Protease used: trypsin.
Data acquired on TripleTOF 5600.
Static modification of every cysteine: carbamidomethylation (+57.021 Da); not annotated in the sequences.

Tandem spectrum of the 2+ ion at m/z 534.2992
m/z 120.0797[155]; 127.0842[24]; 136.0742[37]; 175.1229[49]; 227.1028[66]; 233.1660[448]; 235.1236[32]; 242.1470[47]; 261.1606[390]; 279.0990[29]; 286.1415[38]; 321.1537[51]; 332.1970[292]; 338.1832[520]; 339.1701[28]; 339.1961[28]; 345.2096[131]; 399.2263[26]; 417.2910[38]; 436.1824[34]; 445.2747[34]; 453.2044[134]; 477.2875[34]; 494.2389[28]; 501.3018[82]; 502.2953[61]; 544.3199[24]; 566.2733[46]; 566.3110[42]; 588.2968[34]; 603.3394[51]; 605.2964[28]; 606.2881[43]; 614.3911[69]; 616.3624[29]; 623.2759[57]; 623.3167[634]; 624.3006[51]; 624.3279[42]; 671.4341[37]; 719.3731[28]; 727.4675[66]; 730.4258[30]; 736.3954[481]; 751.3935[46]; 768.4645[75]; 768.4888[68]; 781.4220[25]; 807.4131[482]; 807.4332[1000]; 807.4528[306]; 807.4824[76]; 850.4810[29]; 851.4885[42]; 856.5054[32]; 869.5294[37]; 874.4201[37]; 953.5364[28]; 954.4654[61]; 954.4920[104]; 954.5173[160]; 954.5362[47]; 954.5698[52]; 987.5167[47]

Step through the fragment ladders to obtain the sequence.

The precursor's neutral mass is 1066.584 Da, given m/z 534.2992 and charge 2+.

y ladder, read from the C-terminal end, beginning with water plus a proton (19.018):
y2 338.1832: +319.1654 = maybe R + Y; order not shown
y3 453.2044: +115.0212 = D
y5 623.3167: +170.1123 = maybe A + V, or G + L/I; order not shown
y6 736.3954: +113.0787 = L/I
y7 807.4332: +71.0378 = A
y8 954.4920: +147.0588 = F
What is left from the last y ion to MH+: 113.10 = L/I

With a proton (1.007) as the starting point, the b ladder from the N-terminus reads:
b2 261.1606: +260.1533 = maybe F + L/I; order not shown
b3 332.1970: +71.0364 = A
b4 445.2747: +113.0777 = L/I
b5 502.2953: +57.0206 = G
b7 730.4258: +228.1305 = maybe D + L/I, or E + V; order not shown
How far from the last b ion to MH+ minus water? 319.15 = maybe R + Y; order not shown

From b 502.2953, y 453.2044 and the neutral mass: 113.10 = L/I

Result: LFALGLD[gap 319.1654], incomplete where a mass is shown. I and L are not distinguished.

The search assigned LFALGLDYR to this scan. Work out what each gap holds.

The gap of 319.1654 is YR, calculated 319.164.
Calculated mass 1066.581 Da; observed 1066.584 Da.

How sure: 99%
Fragment ions:
807.4332 → y7
623.3167 → y5
338.1832 → y2
736.3954 → y6
233.1660 → a2
261.1606 → b2
332.1970 → b3
120.0797 → Imm-F
453.2044 → y3
954.4920 → y8
502.2953 → b5
321.1537 → y2-NH3
242.1470 → ALG internal
606.2881 → y5-NH3
136.0742 → Imm-Y
436.1824 → y3-NH3
445.2747 → b4
730.4258 → b7
279.0990 → DY internal
605.2964 → y5-H2O
719.3731 → y6-NH3